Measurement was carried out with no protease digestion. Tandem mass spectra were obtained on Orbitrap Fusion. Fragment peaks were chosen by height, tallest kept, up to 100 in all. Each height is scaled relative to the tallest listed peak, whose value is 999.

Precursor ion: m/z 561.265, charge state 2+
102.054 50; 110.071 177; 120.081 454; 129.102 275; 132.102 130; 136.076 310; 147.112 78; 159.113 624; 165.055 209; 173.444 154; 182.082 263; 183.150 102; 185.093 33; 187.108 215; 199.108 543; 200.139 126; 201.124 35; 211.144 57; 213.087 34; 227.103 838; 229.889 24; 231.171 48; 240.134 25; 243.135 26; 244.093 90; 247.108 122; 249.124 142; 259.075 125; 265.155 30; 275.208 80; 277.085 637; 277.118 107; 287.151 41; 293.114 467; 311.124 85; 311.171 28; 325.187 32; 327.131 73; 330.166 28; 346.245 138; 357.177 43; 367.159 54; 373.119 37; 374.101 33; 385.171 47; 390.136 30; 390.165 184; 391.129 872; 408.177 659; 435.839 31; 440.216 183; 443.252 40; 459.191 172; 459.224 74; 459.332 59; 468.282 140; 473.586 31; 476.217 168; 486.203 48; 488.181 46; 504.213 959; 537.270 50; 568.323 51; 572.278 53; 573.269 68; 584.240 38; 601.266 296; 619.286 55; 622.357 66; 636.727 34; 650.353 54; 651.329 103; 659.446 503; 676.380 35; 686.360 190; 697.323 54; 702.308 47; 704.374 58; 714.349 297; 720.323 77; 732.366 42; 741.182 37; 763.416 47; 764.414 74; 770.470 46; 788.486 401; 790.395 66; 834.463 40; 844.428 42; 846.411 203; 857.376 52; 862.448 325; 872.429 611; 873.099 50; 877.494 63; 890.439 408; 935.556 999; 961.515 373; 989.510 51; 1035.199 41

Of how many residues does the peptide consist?
It contains 9 residues.

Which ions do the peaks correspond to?
182.082 [y(1) +Y], 311.124 [y(2) +E], 408.177 [y(3) +P], 277.085 [b(2) +M(+15.99)E], 391.129 [b(3) +N], 504.213 [b(4) +L], 601.266 [b(5) +P], 714.349 [b(6) +L], 293.114 [y(2)-H2O], 390.165 [y(3)-H2O], 213.087 [b(2)-CH4SO], 259.075 [b(2)-H2O], 327.131 [b(3)-CH4SO], 373.119 [b(3)-H2O], 374.101 [b(3)-NH3], 440.216 [b(4)-CH4SO], 486.203 [b(4)-H2O], 537.270 [b(5)-CH4SO], 584.240 [b(5)-NH3], 650.353 [b(6)-CH4SO], 697.323 [b(6)-NH3], 476.217 [a(4)], 573.269 [a(5)], 325.187 [int(NLP)], 357.177 [int(ENL)], 102.054 [Imm-E], 136.076 [Imm-Y]

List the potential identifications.
M(+15.99)ENLPLPEY - 99%
Probable second peptide in the scan: SVFESLIAKK/2 at m/z 561.33, with 147.112 [y(1)], 187.108 [b(2)], 275.208 [y(2)], 346.245 [y(3)], 459.332 [y(4)], 659.446 [y(6)], 788.486 [y(7)], 935.556 [y(8)]